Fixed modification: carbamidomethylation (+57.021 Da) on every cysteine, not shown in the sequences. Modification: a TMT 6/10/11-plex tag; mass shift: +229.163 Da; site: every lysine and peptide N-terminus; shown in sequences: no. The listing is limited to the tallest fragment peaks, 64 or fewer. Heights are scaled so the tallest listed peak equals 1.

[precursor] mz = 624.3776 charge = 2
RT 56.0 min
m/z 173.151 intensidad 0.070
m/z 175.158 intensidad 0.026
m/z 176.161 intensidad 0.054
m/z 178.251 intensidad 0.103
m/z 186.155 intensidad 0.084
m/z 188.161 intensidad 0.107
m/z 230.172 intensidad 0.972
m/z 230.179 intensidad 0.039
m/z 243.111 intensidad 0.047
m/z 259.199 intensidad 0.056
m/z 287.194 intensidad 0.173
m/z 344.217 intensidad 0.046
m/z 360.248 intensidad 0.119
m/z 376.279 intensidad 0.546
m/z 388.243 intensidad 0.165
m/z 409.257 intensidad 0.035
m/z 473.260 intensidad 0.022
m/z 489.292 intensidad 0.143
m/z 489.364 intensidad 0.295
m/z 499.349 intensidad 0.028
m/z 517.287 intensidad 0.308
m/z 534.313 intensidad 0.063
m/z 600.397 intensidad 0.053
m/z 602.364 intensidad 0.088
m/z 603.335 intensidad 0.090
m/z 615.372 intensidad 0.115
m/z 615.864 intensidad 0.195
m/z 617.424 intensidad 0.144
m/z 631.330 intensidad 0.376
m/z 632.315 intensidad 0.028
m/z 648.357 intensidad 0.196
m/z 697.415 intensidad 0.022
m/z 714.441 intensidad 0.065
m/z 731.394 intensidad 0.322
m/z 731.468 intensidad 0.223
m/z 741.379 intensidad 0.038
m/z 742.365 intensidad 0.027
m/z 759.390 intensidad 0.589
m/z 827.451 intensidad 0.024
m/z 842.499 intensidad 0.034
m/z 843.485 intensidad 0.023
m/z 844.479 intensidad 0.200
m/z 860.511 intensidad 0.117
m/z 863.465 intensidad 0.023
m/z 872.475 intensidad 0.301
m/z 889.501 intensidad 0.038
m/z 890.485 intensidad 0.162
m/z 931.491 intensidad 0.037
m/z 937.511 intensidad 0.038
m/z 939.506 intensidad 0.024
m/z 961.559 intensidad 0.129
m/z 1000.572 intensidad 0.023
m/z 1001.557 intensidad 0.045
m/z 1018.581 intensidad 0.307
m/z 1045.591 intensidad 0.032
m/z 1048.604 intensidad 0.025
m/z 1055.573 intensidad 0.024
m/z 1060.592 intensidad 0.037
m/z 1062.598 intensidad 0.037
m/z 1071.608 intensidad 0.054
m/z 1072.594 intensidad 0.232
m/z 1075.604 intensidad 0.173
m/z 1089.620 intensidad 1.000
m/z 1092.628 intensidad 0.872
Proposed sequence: GTENQLK
Probability correct: 99%
Theoretical neutral mass: 1246.7287 Da | Precursor mass error: +9.6 ppm | Bonds covered: 6 of 6 | From protein: 4Fe-4S ferredoxin (Dhaf_0249, B8G0P8) | Position in protein: 220-226 | Observed mass: 1246.741 Da | Stretches of unproven order: none
Identified fragments: tag ion = 230.172, int. NQ = 243.111, a1 = 259.199, b1 = 287.194, a2 = 360.248, y1 = 376.279, b2 = 388.243, a3 = 489.292, y2 = 489.364, b3 = 517.287, y3-NH3 = 600.397, a4 = 603.335, p-H2O++ = 615.372, p-NH3++ = 615.864, y3 = 617.424, b4 = 631.330, y4-NH3 = 714.441, a5 = 731.394, y4 = 731.468, b5-H2O = 741.379, b5-NH3 = 742.365, b5 = 759.390, y5-H2O = 842.499, y5-NH3 = 843.485, a6 = 844.479, y5 = 860.511, b6 = 872.475, y6 = 961.559

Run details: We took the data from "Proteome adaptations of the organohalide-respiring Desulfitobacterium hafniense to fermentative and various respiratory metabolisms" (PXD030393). The sample was taken from Desulfitobacterium hafniense DCB-2. Conditions of this sample: strain: DCB-2; material: cells; extract: OFF-Gel peptide fraction; fraction: 06. Protein digestion was performed with trypsin. MS/MS on Orbitrap Fusion Lumos, fragmentation by HCD.